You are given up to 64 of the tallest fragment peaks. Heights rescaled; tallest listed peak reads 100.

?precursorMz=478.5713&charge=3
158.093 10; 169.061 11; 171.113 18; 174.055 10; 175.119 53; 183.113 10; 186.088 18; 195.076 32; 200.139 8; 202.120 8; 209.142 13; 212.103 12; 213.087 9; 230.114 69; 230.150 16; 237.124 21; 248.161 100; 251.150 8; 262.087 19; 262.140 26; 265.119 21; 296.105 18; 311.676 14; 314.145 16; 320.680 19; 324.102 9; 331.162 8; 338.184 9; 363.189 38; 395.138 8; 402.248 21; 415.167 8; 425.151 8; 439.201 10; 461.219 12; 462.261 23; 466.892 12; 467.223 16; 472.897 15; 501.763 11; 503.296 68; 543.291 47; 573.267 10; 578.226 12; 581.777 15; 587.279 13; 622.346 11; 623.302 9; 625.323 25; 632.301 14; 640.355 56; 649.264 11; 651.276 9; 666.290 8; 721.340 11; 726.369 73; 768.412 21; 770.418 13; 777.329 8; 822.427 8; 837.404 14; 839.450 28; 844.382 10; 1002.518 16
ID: (+42.01)-KTC(+57.02)YAQHTQVR (good, 90%)
Modified residues: acetylation on the N-terminus and carbamidomethylation on C3
Theoretical neutral mass: 1432.6881 Da
Bond coverage: 9 of 10
Measured neutral mass: 1432.692 Da
Marked peaks: 503.30 y4+, 640.36 y5+, 175.12 y1+, 839.45 y7+, 402.25 y3+, 768.41 y6+, 320.68 y5++, 171.11 b1+, 1002.52 y8+, 472.90 prec-NH3+++, 581.78 y9++, 311.68 y5-H2O++, 632.30 y10++, 578.23 b4-NH3+, 649.26 b5-NH3+, 501.76 y8++, 622.35 y5-H2O+, 158.09 y1-NH3+, 573.27 y9-NH3++, 623.30 y10-H2O++, 666.29 b5+, 415.17 b3-NH3+, 395.14 int C(+57.02)YA, 777.33 b6-NH3+, 822.43 y7-NH3+, 425.15 int TC(+57.02)Y

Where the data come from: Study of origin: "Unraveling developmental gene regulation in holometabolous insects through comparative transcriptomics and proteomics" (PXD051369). Sampled organism(s): Bombyx mori. Sample details: material: whole animal; time: pupa, day 3 post-pupation; stage: pupa. Digested with trypsin. Measured on Orbitrap Exploris 480 (HCD).